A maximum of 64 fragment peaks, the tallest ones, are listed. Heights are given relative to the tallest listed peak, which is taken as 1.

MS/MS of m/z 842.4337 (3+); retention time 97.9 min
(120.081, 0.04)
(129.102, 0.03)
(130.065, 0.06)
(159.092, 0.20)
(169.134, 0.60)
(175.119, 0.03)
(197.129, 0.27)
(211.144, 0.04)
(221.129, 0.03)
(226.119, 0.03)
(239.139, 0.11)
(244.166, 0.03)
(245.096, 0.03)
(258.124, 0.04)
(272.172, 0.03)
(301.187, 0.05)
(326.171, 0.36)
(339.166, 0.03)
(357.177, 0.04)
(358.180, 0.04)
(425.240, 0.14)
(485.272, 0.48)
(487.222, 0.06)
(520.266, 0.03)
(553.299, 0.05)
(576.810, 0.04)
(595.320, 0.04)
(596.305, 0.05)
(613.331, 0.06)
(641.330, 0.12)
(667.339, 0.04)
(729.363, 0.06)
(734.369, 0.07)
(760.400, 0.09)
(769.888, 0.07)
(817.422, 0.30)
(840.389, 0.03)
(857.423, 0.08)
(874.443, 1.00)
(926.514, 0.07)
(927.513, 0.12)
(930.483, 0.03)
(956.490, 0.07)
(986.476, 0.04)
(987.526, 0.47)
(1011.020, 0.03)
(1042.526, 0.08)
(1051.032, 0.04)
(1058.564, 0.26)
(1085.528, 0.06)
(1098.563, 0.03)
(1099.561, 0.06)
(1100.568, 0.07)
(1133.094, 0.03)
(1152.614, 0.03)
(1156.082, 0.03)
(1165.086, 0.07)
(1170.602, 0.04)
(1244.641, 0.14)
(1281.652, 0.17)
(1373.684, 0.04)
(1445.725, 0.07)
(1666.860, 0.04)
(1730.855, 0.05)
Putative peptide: [+26.0157]-AVEVQNKPM[+15.9949]IEWALGGFQPSGPK 0.80 / none of these 0.20
Neutral mass: 2524.279 Da
Annotated peaks: 874.443: y9; 169.134: a2; 485.272: y5; 987.526: y10; 326.171: b3; 817.422: y8; 197.129: b2; 1058.564: y11; 159.092: imm. W; 1281.652: b11; 425.240: b4; 1244.641: y12; 641.330: b11++; 760.400: y7; 1042.526: y19-NH3++; 857.423: y9-NH3; 1165.086: y21++; 769.888: b13++; 734.369: b12++; 1100.568: y20++; 487.222: internal PM[+15.9949]IE; 613.331: y6; 301.187: y3; 553.299: b5; 596.305: y6-NH3; 1730.855: y16; 1666.860: y16-CH4SO; 258.124: internal WA; 1051.032: y19++; 358.180: internal PM[+15.9949]I; 1373.684: y13; 120.081: imm. F; 576.810: b10++; 667.339: b6; 595.320: y6-H2O; 357.177: internal EVQ; 129.102: y1-H2O; 1133.094: y21-CH4SO++; 339.166: internal PSGP; 244.166: y2; 520.266: b9++; 1152.614: b10; 245.096: internal PM[+15.9949]; 1156.082: y21-H2O++; 226.119: internal QP

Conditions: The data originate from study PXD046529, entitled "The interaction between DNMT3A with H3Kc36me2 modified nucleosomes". Taxon: Homo sapiens. DNMT3A1(1-427):H3Kc36me2 nucleosome complex cross-linked with EDC/sulfo-NHS, high-MW SDS-PAGE bands excised, trypsin digested, StageTip desalted; EASY-Spray 50 cm C18 nanoLC, Orbitrap Fusion Lumos, DDA, HCD, high/high acquisition. Sample conditions: material: recombinant DNMT3A1 (1-427) in complex with H3Kc36me2 nucleosomes; treatment: EDC/sulfo-NHS cross-linking; extract: gel bands above DNMT3A1 1-427, tryptic digest. Protein digestion was performed with trypsin. Note that the instrument was Orbitrap Fusion Lumos.